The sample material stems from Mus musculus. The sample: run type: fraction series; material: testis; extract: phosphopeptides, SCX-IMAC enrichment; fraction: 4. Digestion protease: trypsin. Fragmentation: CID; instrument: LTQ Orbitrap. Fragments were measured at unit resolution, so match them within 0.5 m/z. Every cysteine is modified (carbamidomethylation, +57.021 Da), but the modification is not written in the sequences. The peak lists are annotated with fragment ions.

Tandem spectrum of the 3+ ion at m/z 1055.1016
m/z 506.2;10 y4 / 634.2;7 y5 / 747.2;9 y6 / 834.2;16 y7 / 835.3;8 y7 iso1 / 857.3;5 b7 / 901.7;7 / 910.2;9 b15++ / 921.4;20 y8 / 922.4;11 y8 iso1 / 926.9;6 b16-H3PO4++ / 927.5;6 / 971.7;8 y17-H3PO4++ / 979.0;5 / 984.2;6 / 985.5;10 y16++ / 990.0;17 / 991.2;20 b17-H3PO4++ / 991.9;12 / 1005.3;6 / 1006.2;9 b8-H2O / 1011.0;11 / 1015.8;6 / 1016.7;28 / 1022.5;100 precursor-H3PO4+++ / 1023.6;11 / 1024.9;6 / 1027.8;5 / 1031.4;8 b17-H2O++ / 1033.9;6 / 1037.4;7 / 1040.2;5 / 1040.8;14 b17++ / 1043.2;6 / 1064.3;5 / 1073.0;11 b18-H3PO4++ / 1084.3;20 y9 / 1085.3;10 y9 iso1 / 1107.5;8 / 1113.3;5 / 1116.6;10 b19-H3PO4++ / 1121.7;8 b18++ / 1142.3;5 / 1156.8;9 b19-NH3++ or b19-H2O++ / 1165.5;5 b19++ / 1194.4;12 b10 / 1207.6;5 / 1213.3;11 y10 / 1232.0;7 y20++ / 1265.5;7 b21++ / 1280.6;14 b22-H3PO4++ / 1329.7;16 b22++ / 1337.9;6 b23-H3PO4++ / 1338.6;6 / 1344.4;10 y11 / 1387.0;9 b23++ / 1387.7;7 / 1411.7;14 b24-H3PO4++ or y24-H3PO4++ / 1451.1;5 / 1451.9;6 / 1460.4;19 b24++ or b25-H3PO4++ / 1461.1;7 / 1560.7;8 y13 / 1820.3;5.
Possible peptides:
#1 LEETEVRS(ph)VAS(ph)NQSEMEYSSLQDM(ox)PK, 55%
#2 LEETEVRSVAS(ph)NQS(ph)EMEYSSLQDM(ox)PK, 15%
#3 LEETEVRS(ph)VASNQS(ph)EMEYSSLQDM(ox)PK, 10%
#4 LEET(ph)EVRSVAS(ph)NQSEMEYSSLQDM(ox)PK, 10%
Too few site-determining ions to place the modification firmly.
From protein: Cell cycle and apoptosis regulator protein 2 (Ccar2, Q8VDP4)
Location: 667-692
Precursor neutral mass: 3162.283 Da